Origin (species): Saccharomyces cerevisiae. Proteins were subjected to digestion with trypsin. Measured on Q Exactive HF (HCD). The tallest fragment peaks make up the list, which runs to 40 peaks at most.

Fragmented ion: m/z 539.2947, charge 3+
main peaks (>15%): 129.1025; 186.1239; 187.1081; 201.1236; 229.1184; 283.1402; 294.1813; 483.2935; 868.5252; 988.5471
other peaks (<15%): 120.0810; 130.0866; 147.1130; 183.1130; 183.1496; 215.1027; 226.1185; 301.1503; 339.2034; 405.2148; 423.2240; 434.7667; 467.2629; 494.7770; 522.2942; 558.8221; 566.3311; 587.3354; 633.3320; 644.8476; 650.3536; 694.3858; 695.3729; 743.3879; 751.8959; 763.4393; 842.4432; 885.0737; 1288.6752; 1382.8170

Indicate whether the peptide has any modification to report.
Negative.

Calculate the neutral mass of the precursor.
1614.862 Da, the result of (m/z minus 1.00728) times 3.

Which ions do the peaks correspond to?
y8 988.5471, y1-18 129.1025, b2 229.1184, int(GK) 186.1239, a2 201.1236, y2 294.1813, int(DV-28) 187.1081, y8^2 494.7770, y13^2 751.8959, y11^2 644.8476, y1 147.1130, y10^2 587.3354, y12^2 694.3858, int(PQIQVE) 695.3729, int(DGK) 301.1503, int(PQIQ) 467.2629, int(PQIQV) 566.3311, y6 763.4393, y5 650.3536, int(DV) 215.1027, int(PQ) 226.1185, imm(F) 120.0810, y4 522.2942, int(PQI) 339.2034, y1-17 130.0866, y3-18 405.2148, y13-17^2 743.3879, y3 423.2240, y9^2 558.8221

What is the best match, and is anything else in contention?
#1 IDVDGKPQIQVEFK - 99%

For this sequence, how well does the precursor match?
The error is +0.3 ppm relative to the theoretical m/z of 539.2945.

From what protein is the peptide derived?
Heat shock protein SSA1 (SSA1, P10591), residues 93 to 106; it is shared, with other genes numbering 1.

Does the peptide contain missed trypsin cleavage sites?
It has none.

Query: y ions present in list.
y1, y2, y3, y4, y5, y6, y8, y9, y10, y11, y12 and y13.